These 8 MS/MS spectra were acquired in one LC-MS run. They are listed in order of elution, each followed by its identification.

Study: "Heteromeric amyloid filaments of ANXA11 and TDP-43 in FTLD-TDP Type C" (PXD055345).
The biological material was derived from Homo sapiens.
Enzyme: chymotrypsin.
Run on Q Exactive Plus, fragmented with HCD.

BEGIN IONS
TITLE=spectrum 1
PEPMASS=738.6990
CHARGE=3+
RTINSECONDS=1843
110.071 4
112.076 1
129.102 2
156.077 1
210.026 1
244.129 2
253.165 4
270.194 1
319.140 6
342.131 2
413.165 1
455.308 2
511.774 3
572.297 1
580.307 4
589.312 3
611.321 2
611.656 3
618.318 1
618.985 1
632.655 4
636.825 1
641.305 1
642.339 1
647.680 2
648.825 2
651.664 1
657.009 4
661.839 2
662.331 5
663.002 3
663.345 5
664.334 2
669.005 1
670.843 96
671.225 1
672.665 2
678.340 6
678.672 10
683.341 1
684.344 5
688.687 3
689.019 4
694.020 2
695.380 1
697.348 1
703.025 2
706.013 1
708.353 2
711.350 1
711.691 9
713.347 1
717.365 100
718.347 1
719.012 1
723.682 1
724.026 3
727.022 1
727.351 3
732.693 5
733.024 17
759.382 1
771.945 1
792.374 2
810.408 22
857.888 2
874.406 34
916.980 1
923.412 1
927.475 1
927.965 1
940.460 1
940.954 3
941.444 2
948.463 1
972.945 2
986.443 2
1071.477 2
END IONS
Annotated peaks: 717.365 [precursor-CH4SO³⁺] | 670.843 [y10²⁺] | 874.406 [b7] | 810.408 [b7-CH4SO] | 733.024 [precursor-NH3³⁺] | 319.140 [y2] | 732.693 [precursor-H2O³⁺] | 662.331 [y10-NH3²⁺] | 253.165 [b2-NH3] | 110.071 [imm H] | 940.954 [y15-CH4SO²⁺] | 972.945 [y15²⁺] | 661.839 [y10-H2O²⁺] | 1071.477 [y8] | 857.888 [y13-NH3²⁺] | 270.194 [b2] | 948.463 [b15²⁺] | 713.347 [y5] | 572.297 [b9²⁺] | 923.412 [y14²⁺] | 759.382 [b6] | 636.825 [b10²⁺] | 695.380 [b6-CH4SO]
Best match: IRVNM[Oxidation]EDLREQTHTRHY [confident, 99%]
Elemental formula: C92H148N32O30S; Precursor error: -0.4 ppm; Intensity explained: 71%; Bond coverage: 8 of 16; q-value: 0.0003; Neutral mass: 2213.075 Da

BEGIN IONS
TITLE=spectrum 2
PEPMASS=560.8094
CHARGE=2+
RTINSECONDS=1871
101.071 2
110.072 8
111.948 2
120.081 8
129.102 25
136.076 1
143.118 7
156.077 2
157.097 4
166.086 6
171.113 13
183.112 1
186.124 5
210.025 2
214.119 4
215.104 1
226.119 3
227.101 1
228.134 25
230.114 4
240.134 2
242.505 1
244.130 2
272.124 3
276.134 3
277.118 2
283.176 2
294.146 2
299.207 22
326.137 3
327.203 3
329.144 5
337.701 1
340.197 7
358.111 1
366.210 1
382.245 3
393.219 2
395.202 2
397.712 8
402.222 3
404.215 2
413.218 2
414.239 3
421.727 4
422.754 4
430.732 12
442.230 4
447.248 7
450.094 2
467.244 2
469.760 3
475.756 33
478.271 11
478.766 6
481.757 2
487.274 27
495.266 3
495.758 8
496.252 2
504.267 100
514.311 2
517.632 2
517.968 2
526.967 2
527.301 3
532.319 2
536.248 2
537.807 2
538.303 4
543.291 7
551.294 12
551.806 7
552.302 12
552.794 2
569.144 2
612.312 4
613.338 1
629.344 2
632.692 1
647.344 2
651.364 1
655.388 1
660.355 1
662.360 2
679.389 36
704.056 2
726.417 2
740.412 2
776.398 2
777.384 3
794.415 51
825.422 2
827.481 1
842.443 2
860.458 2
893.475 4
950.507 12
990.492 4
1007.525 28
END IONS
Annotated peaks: 504.267 [y9²⁺] | 794.415 [y6] | 679.389 [y5] | 475.756 [y8²⁺] | 1007.525 [y9] | 228.134 [b3] | 129.102 [internal-GV-CO] | 299.207 [a4] | 171.113 [b2] | 950.507 [y8] | 552.302 [precursor-NH3²⁺] | 551.294 [y4] | 478.271 [b9²⁺] | 397.712 [y6²⁺] | 120.081 [imm F] | 495.758 [y9-NH3²⁺] | 551.806 [precursor-H2O²⁺] | 447.248 [y7²⁺] | 143.118 [a2] | 340.197 [y5²⁺] | 166.086 [y1] | 329.144 [internal-GGVD] | 893.475 [y7] | 442.230 [b5] | 214.119 [internal-GGV] | 157.097 [internal-GV] | 990.492 [y9-NH3] | 230.114 [internal-TQ] | 495.266 [y9-H2O²⁺] | 777.384 [y6-NH3] | 327.203 [b4] | 276.134 [y2-H2O] | 272.124 [internal-GVD] | 414.239 [b8²⁺] | 469.760 [b9-NH3²⁺] | 101.071 [imm Q] | 662.360 [y5-NH3] | 244.130 [internal-DK] | 294.146 [y2] | 514.311 [internal-KRTQ] | 277.118 [y2-NH3] | 467.244 [y8-NH3²⁺] | 726.417 [b7] | 776.398 [y6-H2O] | 215.104 [internal-VD] | 827.481 [b8]
Best match: LGGVDKRTQF [confident, 99%]
Elemental formula: C49H81N15O15; Precursor error: +0.5 ppm; Intensity explained: 76%; Bond coverage: 9 of 9; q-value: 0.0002; From protein: ADP/ATP translocase 2 (SLC25A5, P05141); Species: Homo sapiens; Neutral mass: 1119.604 Da

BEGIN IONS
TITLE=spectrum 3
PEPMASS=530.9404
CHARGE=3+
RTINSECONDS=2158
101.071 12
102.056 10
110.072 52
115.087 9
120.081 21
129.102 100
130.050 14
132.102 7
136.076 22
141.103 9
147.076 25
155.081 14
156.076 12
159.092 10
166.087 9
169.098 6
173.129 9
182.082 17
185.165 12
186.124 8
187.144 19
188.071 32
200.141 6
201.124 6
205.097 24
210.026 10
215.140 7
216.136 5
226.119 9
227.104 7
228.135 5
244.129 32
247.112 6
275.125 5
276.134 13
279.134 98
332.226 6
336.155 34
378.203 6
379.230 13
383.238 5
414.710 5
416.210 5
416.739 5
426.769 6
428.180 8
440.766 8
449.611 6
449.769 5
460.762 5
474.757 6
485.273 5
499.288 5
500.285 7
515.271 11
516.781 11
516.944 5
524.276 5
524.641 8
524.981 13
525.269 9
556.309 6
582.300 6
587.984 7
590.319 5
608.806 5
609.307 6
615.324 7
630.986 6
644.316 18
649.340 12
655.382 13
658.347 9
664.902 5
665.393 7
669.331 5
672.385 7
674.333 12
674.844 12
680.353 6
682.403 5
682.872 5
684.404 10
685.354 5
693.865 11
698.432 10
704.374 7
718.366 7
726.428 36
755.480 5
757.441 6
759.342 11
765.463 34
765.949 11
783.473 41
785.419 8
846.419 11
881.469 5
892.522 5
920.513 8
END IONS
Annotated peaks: 205.097 [y1] | 644.316 [b5] | 276.134 [y2] | 649.340 [b11-H2O²⁺] | 515.271 [b4] | 759.342 [b6] | 693.865 [b12²⁺] | 159.092 [imm W] | 102.056 [imm E] | 525.269 [precursor-NH3³⁺] | 658.347 [b11²⁺] | 704.374 [y6] | 609.307 [b10²⁺ iso1] | 685.354 [b12-NH3²⁺] | 416.210 [b3] | 590.319 [y5] | 608.806 [b10²⁺] | 416.739 [y7²⁺]
Best match: RC[Carbamidomethyl]VVEDKNSKVAW [fairly confident, 90%]
Elemental formula: C68H111N21O21S; Precursor error: +0.6 ppm; Intensity explained: 14%; Bond coverage: 9 of 12; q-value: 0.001; From protein: Limbic system-associated membrane protein (LSAMP, Q13449); Species: Homo sapiens; Neutral mass: 1589.799 Da
Probably co-isolated: KGIEAGKVPY (2+, m/z 531.31): 182.082 [y1] | 186.124 [b2] | 279.134 [y2] | 378.203 [y3] | 499.288 [b5] | 556.309 [b6] | 684.404 [b7] | 783.473 [b8]

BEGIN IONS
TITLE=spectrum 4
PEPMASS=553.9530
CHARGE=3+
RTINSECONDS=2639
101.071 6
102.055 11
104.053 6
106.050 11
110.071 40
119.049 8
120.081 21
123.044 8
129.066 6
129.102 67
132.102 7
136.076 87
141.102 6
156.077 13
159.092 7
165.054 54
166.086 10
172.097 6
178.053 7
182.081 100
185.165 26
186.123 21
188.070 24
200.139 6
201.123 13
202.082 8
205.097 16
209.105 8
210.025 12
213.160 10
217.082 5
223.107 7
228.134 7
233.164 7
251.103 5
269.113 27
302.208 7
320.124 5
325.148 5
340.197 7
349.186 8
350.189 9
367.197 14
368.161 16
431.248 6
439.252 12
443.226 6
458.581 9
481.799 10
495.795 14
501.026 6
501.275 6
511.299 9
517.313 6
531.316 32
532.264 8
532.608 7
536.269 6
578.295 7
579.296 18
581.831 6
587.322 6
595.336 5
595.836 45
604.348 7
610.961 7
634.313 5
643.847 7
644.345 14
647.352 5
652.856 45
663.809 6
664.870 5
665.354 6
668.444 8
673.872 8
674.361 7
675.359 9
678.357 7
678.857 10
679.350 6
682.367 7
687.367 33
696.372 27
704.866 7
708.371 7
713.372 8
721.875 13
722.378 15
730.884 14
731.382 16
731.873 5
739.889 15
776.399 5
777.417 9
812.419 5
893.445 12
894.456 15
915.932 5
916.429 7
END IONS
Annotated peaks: 182.081 [y1] | 136.076 [imm Y] | 652.856 [b11²⁺] | 595.836 [b10²⁺] | 110.071 [imm H] | 687.367 [b12-H2O²⁺] | 531.316 [b9²⁺] | 696.372 [b12²⁺] | 269.113 [y2] | 731.382 [b13-H2O²⁺ iso1] | 739.889 [b13²⁺] | 730.884 [b13-H2O²⁺] | 644.345 [b11-NH3²⁺] | 495.795 [b8²⁺] | 201.123 [a2] | 439.252 [b7²⁺] | 102.055 [imm E] | 202.082 [internal-NS] | 228.134 [internal-LN] | 643.847 [b11-H2O²⁺] | 587.322 [b10-NH3²⁺] | 200.139 [internal-LN-CO] | 251.103 [y2-H2O]
Best match: DIKRHLNLAENSSY [confident, 99%]
Elemental formula: C71H114N22O24; Precursor error: -0.3 ppm; Intensity explained: 43%; Bond coverage: 7 of 13; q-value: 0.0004; From protein: Protein kinase C and casein kinase substrate in neurons protein 1 (PACSIN1, Q9BY11); Species: Homo sapiens; Neutral mass: 1658.837 Da

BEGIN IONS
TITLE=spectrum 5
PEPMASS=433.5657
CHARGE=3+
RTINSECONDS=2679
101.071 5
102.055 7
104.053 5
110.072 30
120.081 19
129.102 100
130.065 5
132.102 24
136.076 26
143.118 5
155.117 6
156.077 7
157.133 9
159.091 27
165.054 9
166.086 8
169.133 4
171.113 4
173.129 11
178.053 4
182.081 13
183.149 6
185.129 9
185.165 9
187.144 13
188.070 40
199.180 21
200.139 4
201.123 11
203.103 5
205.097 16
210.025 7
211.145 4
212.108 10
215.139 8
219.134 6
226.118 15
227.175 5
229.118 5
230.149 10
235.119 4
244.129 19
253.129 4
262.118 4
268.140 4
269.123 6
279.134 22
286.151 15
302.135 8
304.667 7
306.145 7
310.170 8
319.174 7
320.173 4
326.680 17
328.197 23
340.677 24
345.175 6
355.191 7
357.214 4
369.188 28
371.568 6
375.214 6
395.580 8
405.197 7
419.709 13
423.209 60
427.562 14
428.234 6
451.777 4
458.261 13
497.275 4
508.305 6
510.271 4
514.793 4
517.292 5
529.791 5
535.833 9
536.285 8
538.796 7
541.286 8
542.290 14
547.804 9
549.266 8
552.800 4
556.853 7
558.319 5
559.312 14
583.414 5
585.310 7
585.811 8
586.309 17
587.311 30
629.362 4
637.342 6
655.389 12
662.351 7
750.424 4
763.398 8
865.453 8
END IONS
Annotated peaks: 423.209 [b3] | 110.072 [imm H] | 159.091 [imm W] | 205.097 [y1] | 286.151 [b2] | 427.562 [precursor-H2O³⁺] | 458.261 [internal-TLDK] | 212.108 [b3²⁺] | 547.804 [b9²⁺] | 763.398 [y6] | 549.266 [y4] | 310.170 [b5-H2O²⁺] | 865.453 [b7] | 662.351 [y5] | 306.145 [y2] | 405.197 [b3-H2O] | 319.174 [b5²⁺] | 538.796 [b9-H2O²⁺] | 102.055 [a1] | 269.123 [b2-NH3] | 637.342 [b5] | 345.175 [internal-DKT] | 203.103 [b3-H2O²⁺] | 357.214 [internal-LDK] | 497.275 [b8²⁺] | 268.140 [b2-H2O] | 750.424 [b6]
Best match: ERHITLDKTW [confident, 99%]
Elemental formula: C58H91N17O17; Precursor error: -2.0 ppm; Intensity explained: 27%; Bond coverage: 8 of 9; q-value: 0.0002; From protein: N-acetylneuraminate-9-phosphate synthase (NANS, Q9NR45); Species: Homo sapiens; Neutral mass: 1297.675 Da

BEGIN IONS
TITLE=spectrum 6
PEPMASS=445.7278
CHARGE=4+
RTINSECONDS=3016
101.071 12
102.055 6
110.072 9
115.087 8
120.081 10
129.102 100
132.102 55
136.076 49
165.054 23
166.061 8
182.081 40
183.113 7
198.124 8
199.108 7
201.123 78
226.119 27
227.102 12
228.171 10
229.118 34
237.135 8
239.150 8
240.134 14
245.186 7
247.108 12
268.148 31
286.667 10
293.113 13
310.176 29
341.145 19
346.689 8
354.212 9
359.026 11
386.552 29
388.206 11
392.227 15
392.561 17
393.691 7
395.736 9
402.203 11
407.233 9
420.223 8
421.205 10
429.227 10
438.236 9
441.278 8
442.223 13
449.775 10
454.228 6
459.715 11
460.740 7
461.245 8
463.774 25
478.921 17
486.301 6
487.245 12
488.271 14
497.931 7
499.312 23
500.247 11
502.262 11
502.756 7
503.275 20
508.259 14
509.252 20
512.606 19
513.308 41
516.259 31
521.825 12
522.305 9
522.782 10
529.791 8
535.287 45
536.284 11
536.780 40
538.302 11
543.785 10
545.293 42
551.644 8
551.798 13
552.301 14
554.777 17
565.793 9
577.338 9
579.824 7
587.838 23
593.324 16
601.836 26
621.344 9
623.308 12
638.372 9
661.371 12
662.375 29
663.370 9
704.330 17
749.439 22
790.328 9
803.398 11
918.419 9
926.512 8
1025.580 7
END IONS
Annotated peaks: 201.123 [a2] | 136.076 [imm Y] | 535.287 [y4] | 182.081 [y1] | 229.118 [b2] | 516.259 [b8²⁺] | 268.148 [y4²⁺] | 310.176 [y2] | 341.145 [internal-DPQ] | 623.308 [b10²⁺] | 101.071 [imm Q] | 421.205 [y3-NH3] | 354.212 [internal-PQK] | 438.236 [y3] | 565.793 [b9²⁺] | 420.223 [y3-H2O]
Best match: DLVKC[Carbamidomethyl]RMQVDPQKY [confident, 99%]
Elemental formula: C76H126N22O23S2; Precursor error: +0.7 ppm; Intensity explained: 25%; Bond coverage: 7 of 13; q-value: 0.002; From protein: Solute carrier family 25 member 3 (SLC25A3, Q00325); Species: Homo sapiens; Neutral mass: 1778.882 Da

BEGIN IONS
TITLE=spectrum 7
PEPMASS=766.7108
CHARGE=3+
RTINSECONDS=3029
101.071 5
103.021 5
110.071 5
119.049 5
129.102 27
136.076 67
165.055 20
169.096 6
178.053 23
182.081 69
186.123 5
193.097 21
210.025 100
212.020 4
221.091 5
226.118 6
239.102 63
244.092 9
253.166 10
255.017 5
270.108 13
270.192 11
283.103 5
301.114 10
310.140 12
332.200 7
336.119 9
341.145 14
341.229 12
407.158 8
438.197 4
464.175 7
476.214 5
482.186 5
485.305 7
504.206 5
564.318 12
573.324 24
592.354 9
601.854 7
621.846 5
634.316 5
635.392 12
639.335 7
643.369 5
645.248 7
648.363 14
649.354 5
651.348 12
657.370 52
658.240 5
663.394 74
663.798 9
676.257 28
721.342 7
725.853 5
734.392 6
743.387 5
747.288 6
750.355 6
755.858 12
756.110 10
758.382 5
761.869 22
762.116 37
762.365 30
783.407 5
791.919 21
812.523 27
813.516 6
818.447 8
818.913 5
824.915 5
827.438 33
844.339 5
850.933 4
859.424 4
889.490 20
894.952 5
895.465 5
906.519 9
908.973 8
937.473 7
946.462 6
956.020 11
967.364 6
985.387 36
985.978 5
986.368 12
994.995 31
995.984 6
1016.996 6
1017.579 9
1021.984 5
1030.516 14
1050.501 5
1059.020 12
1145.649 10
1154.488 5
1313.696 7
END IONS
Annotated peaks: 663.394 [b7] | 182.081 [y1] | 136.076 [imm Y] | 239.102 [y2] | 657.370 [b13²⁺] | 985.387 [y10] | 827.438 [b17²⁺] | 994.995 [b20²⁺] | 573.324 [b11²⁺] | 791.919 [b16²⁺] | 889.490 [b9] | 1030.516 [b21²⁺] | 648.363 [b13-H2O²⁺] | 341.145 [internal-APGD] | 270.108 [internal-PGD] | 651.348 [internal-PEKQPA] | 341.229 [b3] | 1059.020 [b22²⁺] | 564.318 [b11-H2O²⁺] | 310.140 [y3] | 270.192 [b2] | 1145.649 [b11] | 301.114 [internal-GDAG] | 253.166 [b2-NH3] | 244.092 [internal-GDA] | 336.119 [internal-YGD] | 1017.579 [b10] | 592.354 [b6] | 407.158 [y4-H2O] | 908.973 [b18²⁺] | 645.248 [y6] | 937.473 [b19²⁺] | 332.200 [b7²⁺] | 464.175 [y5-H2O] | 169.096 [internal-AP] | 226.118 [internal-QP] | 985.978 [b20-H2O²⁺] | 101.071 [imm Q] | 482.186 [y5] | 621.846 [b12²⁺] | 783.407 [b16-NH3²⁺] | 1050.501 [b22-NH3²⁺] | 504.206 [internal-PGDAY] | 221.091 [y2-H2O] | 438.197 [internal-PAPGD]
Best match: LRAPPGAPEKQPAPGDAYGDAGY [confident, 99%]
Elemental formula: C102H152N28O33; Precursor error: +1.3 ppm; Intensity explained: 56%; Bond coverage: 16 of 22; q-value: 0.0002; From protein: Synaptophysin (SYP, P08247); Species: Homo sapiens; Neutral mass: 2297.111 Da

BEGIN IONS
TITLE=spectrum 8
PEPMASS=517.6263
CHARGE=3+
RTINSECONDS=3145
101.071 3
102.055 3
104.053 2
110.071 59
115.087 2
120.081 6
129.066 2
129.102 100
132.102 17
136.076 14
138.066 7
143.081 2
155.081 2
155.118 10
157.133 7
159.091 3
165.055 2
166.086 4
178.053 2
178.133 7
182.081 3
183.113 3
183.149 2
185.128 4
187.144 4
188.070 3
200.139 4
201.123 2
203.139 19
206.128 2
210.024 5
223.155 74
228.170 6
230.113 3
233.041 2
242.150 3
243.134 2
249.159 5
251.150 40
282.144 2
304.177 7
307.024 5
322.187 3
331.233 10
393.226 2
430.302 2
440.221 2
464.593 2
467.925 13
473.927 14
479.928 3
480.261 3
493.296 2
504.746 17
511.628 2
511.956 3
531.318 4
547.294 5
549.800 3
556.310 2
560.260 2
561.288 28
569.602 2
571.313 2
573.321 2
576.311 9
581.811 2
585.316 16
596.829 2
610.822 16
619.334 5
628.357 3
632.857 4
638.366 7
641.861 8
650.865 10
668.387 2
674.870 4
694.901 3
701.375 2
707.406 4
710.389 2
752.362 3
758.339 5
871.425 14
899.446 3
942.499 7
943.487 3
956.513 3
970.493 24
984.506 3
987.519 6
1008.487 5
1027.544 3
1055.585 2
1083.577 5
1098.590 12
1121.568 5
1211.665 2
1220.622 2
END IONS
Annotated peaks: 223.155 [a2] | 110.071 [imm H] | 251.150 [b2] | 561.288 [b11²⁺] | 203.139 [y2] | 504.746 [b10²⁺] | 132.102 [y1] | 610.822 [b12²⁺] | 650.865 [y13²⁺] | 331.233 [y3] | 641.861 [y13-H2O²⁺] | 304.177 [b3-H2O] | 228.170 [internal-VK] | 1121.568 [b11] | 1008.487 [b10] | 200.139 [internal-KA] | 707.406 [y14²⁺] | 674.870 [b13²⁺] | 185.128 [y2-H2O] | 230.113 [internal-AAS] | 102.055 [imm E] | 480.261 [b5] | 101.071 [internal-AG-CO] | 322.187 [b3] | 393.226 [b4] | 115.087 [internal-AA-CO] | 571.313 [y11-NH3²⁺] | 243.134 [internal-EI] | 430.302 [y4] | 440.221 [b9²⁺] | 143.081 [internal-AA] | 1211.665 [y12-H2O] | 710.389 [b14²⁺] | 129.066 [internal-AG] | 511.628 [precursor-H2O³⁺]
Best match: HIAASAGRDEIVKAL [confident, 99%]
Elemental formula: C67H115N21O21; Precursor error: -0.4 ppm; Intensity explained: 48%; Bond coverage: 11 of 14; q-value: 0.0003; From protein: 26S proteasome non-ATPase regulatory subunit 10 (PSMD10, O75832); Species: Homo sapiens; Neutral mass: 1549.857 Da